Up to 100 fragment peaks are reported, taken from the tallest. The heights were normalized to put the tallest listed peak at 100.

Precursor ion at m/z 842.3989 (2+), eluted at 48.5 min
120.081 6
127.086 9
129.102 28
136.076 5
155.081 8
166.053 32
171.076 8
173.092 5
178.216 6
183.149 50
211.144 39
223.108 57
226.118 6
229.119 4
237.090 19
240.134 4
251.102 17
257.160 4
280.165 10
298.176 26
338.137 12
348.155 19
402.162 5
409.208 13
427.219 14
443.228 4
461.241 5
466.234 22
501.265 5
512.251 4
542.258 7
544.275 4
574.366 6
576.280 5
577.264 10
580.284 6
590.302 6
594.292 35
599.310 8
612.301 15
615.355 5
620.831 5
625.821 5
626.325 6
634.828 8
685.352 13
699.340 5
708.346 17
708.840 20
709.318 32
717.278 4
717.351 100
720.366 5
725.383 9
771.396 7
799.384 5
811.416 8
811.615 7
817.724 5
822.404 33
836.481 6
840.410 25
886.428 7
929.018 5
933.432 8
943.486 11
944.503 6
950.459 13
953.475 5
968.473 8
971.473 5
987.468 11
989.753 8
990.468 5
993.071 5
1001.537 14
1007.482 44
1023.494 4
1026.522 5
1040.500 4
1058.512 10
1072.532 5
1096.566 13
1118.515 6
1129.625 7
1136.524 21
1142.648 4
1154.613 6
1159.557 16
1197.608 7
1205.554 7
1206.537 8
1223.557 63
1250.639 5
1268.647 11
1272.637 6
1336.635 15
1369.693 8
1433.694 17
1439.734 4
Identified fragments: 166.053 is y1, 237.090 is y2, 338.137 is y3, 466.234 is y4, 594.292 is y5, 709.318 is y6, 822.404 is y7, 950.459 is y8, 1007.482 is y9, 1136.524 is y10, 1223.557 is y11, 1336.635 is y12, 1433.694 is y13, 717.351 is y13^2, 251.102 is b2, 348.155 is b3, 461.241 is b4, 173.092 is y2-CH4SO, 576.280 is y5-H2O, 577.264 is y5-NH3, 933.432 is y8-NH3, 943.486 is y9-CH4SO, 1072.532 is y10-CH4SO, 1118.515 is y10-H2O, 1159.557 is y11-CH4SO, 1205.554 is y11-H2O, 1206.537 is y11-NH3, 1272.637 is y12-CH4SO, 1369.693 is y13-CH4SO, 685.352 is y13-CH4SO^2, 708.346 is y13-H2O^2, 708.840 is y13-NH3^2, 443.228 is b4-H2O, 223.108 is a2, 183.149 is int. PL-CO, 211.144 is int. PL, 229.119 is int. LD, 257.160 is int. QK, 280.165 is int. PLS-H2O, 298.176 is int. PLS, 402.162 is int. SEGQ, 427.219 is int. PLSE, 612.301 is int. PLSEGQ, 136.076 is imm Y
Putative peptide: SYPLSEGQLDQKTAM(ox) (0.99)
PTMs: oxidation on M15
Theoretical neutral mass: 1682.7822 Da
Intensity explained: 68%
Bond coverage: 13 of 14
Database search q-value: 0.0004
Protein: Liver carboxylesterase 1 (CES1, P23141)

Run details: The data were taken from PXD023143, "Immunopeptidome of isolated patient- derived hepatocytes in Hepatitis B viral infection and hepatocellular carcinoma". Species of origin: Homo sapiens. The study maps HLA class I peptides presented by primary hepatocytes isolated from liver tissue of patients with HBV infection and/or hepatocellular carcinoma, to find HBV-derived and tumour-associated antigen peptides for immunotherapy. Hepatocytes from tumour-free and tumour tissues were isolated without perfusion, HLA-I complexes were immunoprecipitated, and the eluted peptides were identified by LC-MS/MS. Conditions of this sample: extract: HLA-I bound peptides (immunoprecipitation). Undigested sample; no protease applied. Instrument = Orbitrap Fusion Lumos; fragmentation = HCD.